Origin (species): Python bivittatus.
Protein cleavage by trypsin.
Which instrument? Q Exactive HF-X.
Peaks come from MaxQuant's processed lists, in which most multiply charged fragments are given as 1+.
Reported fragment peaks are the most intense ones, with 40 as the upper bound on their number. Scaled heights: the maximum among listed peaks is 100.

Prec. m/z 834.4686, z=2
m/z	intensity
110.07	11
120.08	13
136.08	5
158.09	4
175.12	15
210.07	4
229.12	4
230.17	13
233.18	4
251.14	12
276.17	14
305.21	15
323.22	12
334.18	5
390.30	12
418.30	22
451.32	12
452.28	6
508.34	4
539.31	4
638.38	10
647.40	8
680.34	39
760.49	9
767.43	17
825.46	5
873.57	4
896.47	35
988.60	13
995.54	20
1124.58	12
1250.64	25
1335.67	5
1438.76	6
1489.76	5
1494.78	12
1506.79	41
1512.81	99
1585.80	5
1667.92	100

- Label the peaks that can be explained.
  y1 175.12
y2 276.17
y5 680.34
y10 1250.64
b1 418.30
b3 647.40
b4 760.49
b5 873.57
b6 988.60
y1-NH3 158.09
a1 390.30
precursor-H2O^2+ 825.46
precursor 1667.92
imm(F) 120.08
whole tag 305.21

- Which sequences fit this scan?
  1) (+304.21)-ITQLLDQFETR, probability 99%